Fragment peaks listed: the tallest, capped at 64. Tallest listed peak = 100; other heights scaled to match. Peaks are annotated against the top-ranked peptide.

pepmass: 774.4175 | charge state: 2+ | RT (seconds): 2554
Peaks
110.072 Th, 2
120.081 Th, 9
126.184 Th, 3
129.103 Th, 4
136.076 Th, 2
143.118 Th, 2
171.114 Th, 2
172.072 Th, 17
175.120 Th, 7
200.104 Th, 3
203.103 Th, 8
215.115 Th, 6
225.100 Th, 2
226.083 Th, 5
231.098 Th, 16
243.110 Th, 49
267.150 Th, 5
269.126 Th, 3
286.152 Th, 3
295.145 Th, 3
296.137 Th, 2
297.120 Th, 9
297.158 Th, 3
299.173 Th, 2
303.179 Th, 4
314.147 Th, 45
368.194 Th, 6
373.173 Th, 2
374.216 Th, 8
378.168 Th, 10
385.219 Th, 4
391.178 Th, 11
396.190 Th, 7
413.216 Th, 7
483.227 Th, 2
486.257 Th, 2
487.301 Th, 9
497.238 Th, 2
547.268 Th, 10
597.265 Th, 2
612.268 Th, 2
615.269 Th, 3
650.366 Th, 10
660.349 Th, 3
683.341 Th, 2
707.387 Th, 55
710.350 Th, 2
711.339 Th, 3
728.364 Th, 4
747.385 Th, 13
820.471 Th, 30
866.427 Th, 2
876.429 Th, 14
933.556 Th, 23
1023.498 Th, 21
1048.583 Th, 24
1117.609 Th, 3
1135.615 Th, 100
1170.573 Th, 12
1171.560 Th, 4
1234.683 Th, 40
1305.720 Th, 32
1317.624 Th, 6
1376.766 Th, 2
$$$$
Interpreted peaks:
175.120 → y1 +R
303.179 → y2 +Q
374.216 → y3 +A
487.301 → y4 +L
650.366 → y5 +Y
707.387 → y6 +G
820.471 → y7 +L
933.556 → y8 +L
1048.583 → y9 +D
1135.615 → y10 +S
1234.683 → y11 +V
1305.720 → y12 +A
1376.766 → y13 +A
172.072 → b2 +NG
243.110 → b3 +A
314.147 → b4 +A
413.216 → b5 +V
728.364 → b8 +SDL
286.152 → y2-NH3
1117.609 → y10-H2O
225.100 → b3-H2O
226.083 → b3-NH3
296.137 → b4-H2O
297.120 → b4-NH3
396.190 → b5-NH3
483.227 → b6-NH3
597.265 → b7-H2O
710.350 → b8-H2O
711.339 → b8-NH3
215.115 → a3
385.219 → a5
143.118 → int(AV-CO)
171.114 → int(AV)
200.104 → int(AQ)
299.173 → int(GAAV)
373.173 → int(AVSD)
136.076 → imm Y
Candidate: NGAAVSDLLGYLAQR (0.99)
Molecular formula: C67H110N20O22; Calculated mass: 1546.8104 Da; Mass error: +6.5 ppm; Explained intensity: 74%; Backbone bonds with an ion: 13 of 14; From protein: Uncharacterized protein (DVU_0851, Q72DS8); Location: 22-36; Taxon: Nitratidesulfovibrio vulgaris; Precursor neutral mass: 1546.820 Da

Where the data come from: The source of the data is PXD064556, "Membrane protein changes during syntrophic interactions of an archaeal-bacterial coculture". Species in the dataset: Nitratidesulfovibrio vulgaris str. Hildenborough and Methanococcus maripaludis S2. Sample details: material: whole cells; medium: CCMA medium, anaerobic, 37 °C; time: stationary phase. Proteins were proteolysed with trypsin. Data were collected with HCD fragmentation on Orbitrap Exploris 480.